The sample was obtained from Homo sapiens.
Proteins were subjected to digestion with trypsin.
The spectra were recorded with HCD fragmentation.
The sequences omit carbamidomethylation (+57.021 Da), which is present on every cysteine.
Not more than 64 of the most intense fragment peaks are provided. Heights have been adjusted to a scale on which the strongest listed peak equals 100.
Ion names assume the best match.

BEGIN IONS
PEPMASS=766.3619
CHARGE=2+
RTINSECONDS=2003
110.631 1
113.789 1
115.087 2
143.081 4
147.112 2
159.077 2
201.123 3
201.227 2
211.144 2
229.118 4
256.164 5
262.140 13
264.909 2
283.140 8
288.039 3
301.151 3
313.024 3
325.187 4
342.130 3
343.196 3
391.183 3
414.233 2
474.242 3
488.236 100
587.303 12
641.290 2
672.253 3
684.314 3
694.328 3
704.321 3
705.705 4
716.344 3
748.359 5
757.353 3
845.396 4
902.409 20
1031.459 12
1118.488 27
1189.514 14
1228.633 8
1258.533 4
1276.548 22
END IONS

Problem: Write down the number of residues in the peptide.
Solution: 15 residues.

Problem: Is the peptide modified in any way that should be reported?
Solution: Yes, this peptide has deamidation on Q13.

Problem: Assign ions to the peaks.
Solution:
y1	147.112
y2	262.140
y3	391.183
y4	488.236
y5	587.303
y6	716.344
y7	845.396
y8	902.409
y9	1031.459
y10	1118.488
y11	1189.514
y12	1276.548
b2	143.081
b3	256.164
b4	343.196
b5	414.233
y12-H2O	1258.533
b4-H2O	325.187
a2	115.087
parent-H2O²⁺	757.353
internal SA	159.077
internal LS	201.123
internal EV	229.118
internal PQ[Deamidated]D	342.130

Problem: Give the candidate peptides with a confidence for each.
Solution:
* AALSASEGEEVPQ[Deamidated]DK | confident, 99%

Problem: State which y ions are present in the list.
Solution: y1, y2, y3, y4, y5, y6, y7, y8, y9, y10, y11 and y12.

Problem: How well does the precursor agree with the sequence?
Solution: The expected m/z is 766.3598, making the error +2.8 ppm.

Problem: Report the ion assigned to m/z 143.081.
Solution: The peak at m/z 143.081 comes from b2, that is, the first 2 residues (AA), charge 1+.